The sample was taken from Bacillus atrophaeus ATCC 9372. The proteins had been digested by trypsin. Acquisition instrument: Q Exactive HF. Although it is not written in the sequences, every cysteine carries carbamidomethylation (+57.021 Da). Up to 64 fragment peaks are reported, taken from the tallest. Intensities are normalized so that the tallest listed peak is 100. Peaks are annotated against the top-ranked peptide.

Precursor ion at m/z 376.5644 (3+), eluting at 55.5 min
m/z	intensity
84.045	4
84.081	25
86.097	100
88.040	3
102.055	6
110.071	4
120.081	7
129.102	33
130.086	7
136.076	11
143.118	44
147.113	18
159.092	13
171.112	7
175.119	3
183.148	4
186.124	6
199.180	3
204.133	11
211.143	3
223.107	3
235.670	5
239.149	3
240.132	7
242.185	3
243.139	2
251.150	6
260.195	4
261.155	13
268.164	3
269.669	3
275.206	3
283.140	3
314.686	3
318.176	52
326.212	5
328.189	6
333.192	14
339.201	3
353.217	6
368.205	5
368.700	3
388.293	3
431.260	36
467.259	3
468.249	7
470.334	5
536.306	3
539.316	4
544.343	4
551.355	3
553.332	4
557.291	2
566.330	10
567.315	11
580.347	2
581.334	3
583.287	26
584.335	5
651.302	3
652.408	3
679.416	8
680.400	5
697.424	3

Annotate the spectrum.
y1 +K	147.113
y2 +G	204.133
y3 +G	261.155
y4 +G	318.176
y5 +L	431.260
y6 +L	544.343
b4++	243.139
b5 +V	584.335
b6 +L	697.424
y1-H2O	129.102
y1-NH3	130.086
y2-H2O	186.124
b2-H2O	239.149
b2-NH3	240.132
b2-H2O++	120.081
b3-NH3	353.217
b4-H2O	467.259
b4-NH3	468.249
b5-H2O	566.330
b5-NH3	567.315
b6-H2O	679.416
b6-NH3	680.400
int LG-CO	143.118
int LG	171.112
int KI	242.185
int IDV	328.189
Imm-Q-NH3	84.045
Imm-K-NH3	84.081
Imm-L/I	86.097
Imm-D	88.040

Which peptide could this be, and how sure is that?
QKIDVLLGGGK
How sure: 99%